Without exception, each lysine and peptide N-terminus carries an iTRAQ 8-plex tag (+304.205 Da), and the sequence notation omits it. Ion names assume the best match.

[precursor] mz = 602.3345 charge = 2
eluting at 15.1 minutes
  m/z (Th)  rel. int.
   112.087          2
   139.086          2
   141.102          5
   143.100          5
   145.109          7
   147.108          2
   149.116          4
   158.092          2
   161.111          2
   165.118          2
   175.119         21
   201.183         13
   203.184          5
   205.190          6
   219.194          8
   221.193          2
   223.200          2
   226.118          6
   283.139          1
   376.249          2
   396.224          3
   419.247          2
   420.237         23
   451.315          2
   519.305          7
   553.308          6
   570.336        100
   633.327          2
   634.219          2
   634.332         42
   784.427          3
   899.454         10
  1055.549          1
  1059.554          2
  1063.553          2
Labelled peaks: y1 (175.119), y5 (570.336), y7 (784.427), b1 (420.237), b2 (519.305), b3 (634.332), y1-NH3 (158.092), y5-NH3 (553.308), PQ internal (226.118), PQG internal (283.139), PQGL internal (396.224), imm R-NH3 (112.087)
Proposed peptide: DVDPQGLR
Match confidence: 95%
Modifications: only the fixed ones | Theoretical neutral mass: 1202.6562 Da | Precursor mass error: -1.5 ppm | Bonds covered: 4 of 7 | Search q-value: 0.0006 | Precursor neutral mass: 1202.654 Da | Residues whose order the peaks leave open: P4-L7

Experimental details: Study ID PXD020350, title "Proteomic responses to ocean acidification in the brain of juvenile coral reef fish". The sample was taken from Acanthochromis polyacanthus. The sample: material: whole brain; time: juvenile, 5 weeks old; extract: protein, tryptic peptides, SCX fractionated; mixed channels: control and elevated CO2 (short-term, long-term, inter-generational) for sensitive and tolerant parental phenotypes. Proteins were proteolysed with trypsin. The spectra were recorded on Q Exactive HF.